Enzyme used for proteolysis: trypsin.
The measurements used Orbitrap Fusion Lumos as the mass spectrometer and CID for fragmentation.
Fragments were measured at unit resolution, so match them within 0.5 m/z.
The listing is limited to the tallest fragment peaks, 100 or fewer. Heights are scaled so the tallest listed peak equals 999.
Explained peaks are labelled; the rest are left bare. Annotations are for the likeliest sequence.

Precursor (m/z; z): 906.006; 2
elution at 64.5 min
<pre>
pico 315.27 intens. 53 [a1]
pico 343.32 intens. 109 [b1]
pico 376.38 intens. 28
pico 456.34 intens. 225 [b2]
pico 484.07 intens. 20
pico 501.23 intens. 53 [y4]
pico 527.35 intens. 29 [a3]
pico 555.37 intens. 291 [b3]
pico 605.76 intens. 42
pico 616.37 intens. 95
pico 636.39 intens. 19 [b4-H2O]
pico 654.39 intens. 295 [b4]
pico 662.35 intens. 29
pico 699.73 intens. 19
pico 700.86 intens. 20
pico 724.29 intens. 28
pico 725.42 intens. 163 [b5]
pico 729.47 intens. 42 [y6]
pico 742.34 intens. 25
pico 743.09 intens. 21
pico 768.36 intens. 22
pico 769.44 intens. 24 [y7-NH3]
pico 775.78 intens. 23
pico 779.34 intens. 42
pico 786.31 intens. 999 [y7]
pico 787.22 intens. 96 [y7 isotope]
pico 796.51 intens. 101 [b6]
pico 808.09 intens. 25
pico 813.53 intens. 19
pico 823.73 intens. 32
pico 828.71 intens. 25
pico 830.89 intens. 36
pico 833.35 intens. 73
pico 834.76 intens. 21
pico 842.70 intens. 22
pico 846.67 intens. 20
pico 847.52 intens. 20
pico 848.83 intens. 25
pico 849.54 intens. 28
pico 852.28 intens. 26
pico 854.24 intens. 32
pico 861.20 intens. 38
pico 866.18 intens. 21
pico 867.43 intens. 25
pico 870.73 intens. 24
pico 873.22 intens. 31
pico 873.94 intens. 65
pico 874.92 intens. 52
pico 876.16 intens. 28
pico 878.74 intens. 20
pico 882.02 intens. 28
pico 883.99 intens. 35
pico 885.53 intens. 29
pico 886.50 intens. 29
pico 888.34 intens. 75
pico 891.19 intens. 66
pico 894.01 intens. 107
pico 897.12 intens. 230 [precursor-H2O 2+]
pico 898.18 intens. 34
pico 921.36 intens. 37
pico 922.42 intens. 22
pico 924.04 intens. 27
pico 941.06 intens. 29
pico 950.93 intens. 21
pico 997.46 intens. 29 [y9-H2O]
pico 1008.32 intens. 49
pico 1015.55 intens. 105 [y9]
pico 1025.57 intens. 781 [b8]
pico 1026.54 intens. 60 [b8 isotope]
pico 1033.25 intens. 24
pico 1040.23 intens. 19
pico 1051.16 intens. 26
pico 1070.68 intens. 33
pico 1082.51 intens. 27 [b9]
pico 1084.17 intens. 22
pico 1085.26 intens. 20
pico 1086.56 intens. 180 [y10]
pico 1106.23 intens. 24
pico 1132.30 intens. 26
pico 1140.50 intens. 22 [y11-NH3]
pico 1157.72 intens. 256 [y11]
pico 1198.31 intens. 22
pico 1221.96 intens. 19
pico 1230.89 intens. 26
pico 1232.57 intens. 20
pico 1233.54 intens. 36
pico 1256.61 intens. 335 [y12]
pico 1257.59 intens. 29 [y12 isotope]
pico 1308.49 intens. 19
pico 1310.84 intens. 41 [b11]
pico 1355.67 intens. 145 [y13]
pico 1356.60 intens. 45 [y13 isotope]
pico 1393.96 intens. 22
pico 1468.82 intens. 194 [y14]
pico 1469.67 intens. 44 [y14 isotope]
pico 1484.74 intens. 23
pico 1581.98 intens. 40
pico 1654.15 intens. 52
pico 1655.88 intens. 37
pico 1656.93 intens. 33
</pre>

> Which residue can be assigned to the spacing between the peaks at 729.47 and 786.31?
Subtraction gives 56.84, which matches the residue mass of glycine (G) (57.02).

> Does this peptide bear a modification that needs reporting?
Yes, this peptide carries a TMT 6/10/11-plex tag on the N-terminus.

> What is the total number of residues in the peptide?
Residue count: 15.

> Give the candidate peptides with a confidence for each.
(tmt)-ILVVAANDGPMPQTR
Assignment confidence: 99%

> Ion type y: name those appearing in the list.
y4, y6, y7, y9, y10, y11, y12, y13 and y14.

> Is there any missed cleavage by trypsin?
Zero missed sites.

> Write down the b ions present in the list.
b1, b2, b3, b4, b5, b6, b8, b9 and b11.

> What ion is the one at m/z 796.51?
For m/z 796.51, the assignment is b6: the first 6 residues (ILVVAA), charge 1+.